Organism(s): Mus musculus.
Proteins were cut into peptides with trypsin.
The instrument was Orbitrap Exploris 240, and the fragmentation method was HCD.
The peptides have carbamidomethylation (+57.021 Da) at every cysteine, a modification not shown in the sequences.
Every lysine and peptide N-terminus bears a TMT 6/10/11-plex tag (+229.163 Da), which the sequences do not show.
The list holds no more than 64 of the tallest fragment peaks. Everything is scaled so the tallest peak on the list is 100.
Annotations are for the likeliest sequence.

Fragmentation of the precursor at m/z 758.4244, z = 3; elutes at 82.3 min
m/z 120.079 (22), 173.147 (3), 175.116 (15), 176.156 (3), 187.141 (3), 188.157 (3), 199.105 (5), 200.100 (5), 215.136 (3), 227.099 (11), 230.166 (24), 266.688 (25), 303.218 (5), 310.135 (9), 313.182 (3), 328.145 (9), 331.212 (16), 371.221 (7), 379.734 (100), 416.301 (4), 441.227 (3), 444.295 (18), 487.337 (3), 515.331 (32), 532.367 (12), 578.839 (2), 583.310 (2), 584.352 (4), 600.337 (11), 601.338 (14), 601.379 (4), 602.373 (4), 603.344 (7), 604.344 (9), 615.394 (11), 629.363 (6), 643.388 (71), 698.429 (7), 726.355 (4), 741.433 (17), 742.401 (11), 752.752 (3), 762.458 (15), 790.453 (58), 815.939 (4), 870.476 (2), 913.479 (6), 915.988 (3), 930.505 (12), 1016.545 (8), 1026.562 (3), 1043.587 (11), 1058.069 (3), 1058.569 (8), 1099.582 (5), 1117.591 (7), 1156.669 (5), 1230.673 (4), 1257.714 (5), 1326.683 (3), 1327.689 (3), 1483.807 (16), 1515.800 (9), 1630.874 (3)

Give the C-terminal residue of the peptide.
The residue is arginine (R).

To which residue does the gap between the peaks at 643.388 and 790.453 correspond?
The gap is 147.065, which matches phenylalanine (F), residue mass 147.068.

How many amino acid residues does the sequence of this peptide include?
Residue count: 16.

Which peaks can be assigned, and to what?
F immonium 120.079, y1 175.116, int TL-CO 187.141, int PE-CO 199.105, int AQ 200.100, int TL 215.136, int PE 227.099, intact tag 230.166, y2^2+ 266.688, a1 303.218, int PET-H2O 310.135, int LAQ 313.182, int PET 328.145, b1 331.212, y4-NH3^2+ 371.221, y4^2+ 379.734, a2 416.301, int PETL 441.227, b2 444.295, a3 487.337, b3 515.331, y2 532.367, y8^2+ 578.839, int PEK 584.352, a4 615.394, y9^2+ 629.363, b4 643.388, y4-NH3 741.433, y11^2+ 742.401, parent-NH3^3+ 752.752, a5 762.458, b5 790.453, y12^2+ 815.939, b6-NH3 870.476, y6-NH3 913.479, y6 930.505, b7 1016.545, y7-NH3 1026.562, y7 1043.587, b8-H2O 1099.582, b8 1117.591, y8 1156.669, b9 1230.673, y9 1257.714, y11 1483.807, b12 1515.800, y12 1630.874

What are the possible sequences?
TLAQFPETLLGDPEKR [99%]